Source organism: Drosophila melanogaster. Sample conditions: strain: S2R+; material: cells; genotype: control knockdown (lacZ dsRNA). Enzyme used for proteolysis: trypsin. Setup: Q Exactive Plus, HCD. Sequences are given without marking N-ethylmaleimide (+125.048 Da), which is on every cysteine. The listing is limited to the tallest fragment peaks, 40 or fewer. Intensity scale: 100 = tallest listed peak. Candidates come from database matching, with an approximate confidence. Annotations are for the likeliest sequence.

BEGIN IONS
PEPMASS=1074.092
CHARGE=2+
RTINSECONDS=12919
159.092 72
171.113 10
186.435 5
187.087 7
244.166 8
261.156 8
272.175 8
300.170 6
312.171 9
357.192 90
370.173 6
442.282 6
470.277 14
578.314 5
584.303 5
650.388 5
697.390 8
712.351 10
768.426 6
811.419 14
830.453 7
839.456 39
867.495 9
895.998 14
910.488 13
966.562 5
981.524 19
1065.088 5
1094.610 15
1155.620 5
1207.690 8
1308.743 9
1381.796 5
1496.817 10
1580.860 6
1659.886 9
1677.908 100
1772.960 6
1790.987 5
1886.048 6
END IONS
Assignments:
y6 712.351
y7 811.419
y8 910.488
y9 981.524
y10 1094.610
y11 1207.690
y12 1308.743
y15 1580.860
y16 1677.908
y17 1790.987
y17++ 895.998
b2 171.113
b3 357.192
b4 470.277
y16-H2O 1659.886
y16-H2O++ 830.453
a4 442.282
parent-H2O++ 1065.088
WL-CO internal 272.175
WL internal 300.170
PGSQ internal 370.173
PGSQTL internal 584.303
immonium W 159.092
Best candidate: AVWLPGSQTLLAVVTSDYVK
Conf.: 99%
Explained intensity: 75% | Bond coverage: 11 of 19 | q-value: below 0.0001 | From protein: Protein purity of essence (poe, Q9VLT5) | Position in protein: 2134-2153 | Protein's organism: Drosophila melanogaster | Order not fixed by the main ion series: A1-V2, G6-Q8, T15-K20